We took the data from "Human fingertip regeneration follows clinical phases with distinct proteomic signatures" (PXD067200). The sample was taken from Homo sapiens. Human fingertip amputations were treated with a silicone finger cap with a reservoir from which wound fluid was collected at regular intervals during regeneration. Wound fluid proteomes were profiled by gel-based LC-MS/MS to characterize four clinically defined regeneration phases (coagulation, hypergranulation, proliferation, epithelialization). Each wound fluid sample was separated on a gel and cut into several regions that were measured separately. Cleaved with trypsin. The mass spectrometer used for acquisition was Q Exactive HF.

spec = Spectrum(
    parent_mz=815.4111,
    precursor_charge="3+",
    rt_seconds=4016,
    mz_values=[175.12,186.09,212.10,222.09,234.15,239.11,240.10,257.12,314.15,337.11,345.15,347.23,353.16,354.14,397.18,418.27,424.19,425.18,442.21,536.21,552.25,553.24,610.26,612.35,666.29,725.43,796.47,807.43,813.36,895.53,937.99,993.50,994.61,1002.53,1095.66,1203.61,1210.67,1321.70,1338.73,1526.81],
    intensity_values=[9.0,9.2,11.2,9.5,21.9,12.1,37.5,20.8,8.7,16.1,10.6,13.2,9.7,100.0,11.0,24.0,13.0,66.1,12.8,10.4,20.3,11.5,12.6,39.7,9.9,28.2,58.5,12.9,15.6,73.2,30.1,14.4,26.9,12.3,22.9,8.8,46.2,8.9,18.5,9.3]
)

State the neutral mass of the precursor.
First m/z − 1.00728, then × 3: 2443.211 Da.

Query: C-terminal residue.
Lysine, i.e. K.

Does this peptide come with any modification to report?
Modified: yes (carbamidomethylation on H19).

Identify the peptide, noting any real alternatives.
QQNAQGGFSSTQDTVVALH(cam)ALSK
Reliability: 0.90
Close rivals: nothing close

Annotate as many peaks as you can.
234.15 -> y2+ +SK; 347.23 -> y3+ +L; 418.27 -> y4+ +A; 612.35 -> y5+ +H(cam); 725.43 -> y6+ +L; 796.47 -> y7+ +A; 895.53 -> y8+ +V; 994.61 -> y9+ +V; 1095.66 -> y10+ +T; 1210.67 -> y11+ +D; 1338.73 -> y12+ +Q; 1526.81 -> y14+ +ST; 807.43 -> y15++ +S; 937.99 -> y18++ +GGF; 257.12 -> b2+ +QQ; 442.21 -> b4+ +NA; 1321.70 -> y12-NH3+; 993.50 -> y19-NH3++; 239.11 -> b2-H2O+; 240.10 -> b2-NH3+; 353.16 -> b3-H2O+; 354.14 -> b3-NH3+; 424.19 -> b4-H2O+; 425.18 -> b4-NH3+; 552.25 -> b5-H2O+; 553.24 -> b5-NH3+; 610.26 -> b6-NH3+; 666.29 -> b7-H2O+; 813.36 -> b8-H2O+; 186.09 -> NA internal; 314.15 -> QNA internal

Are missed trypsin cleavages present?
No missed cleavages.

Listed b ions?
b2 and b4.

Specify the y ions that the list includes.
y2, y3, y4, y5, y6, y7, y8, y9, y10, y11, y12, y14, y15 and y18.

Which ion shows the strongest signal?
m/z 354.14 is due to b3-NH3+, that is, the first 3 residues (QQN), charge 1+ after loss of ammonia.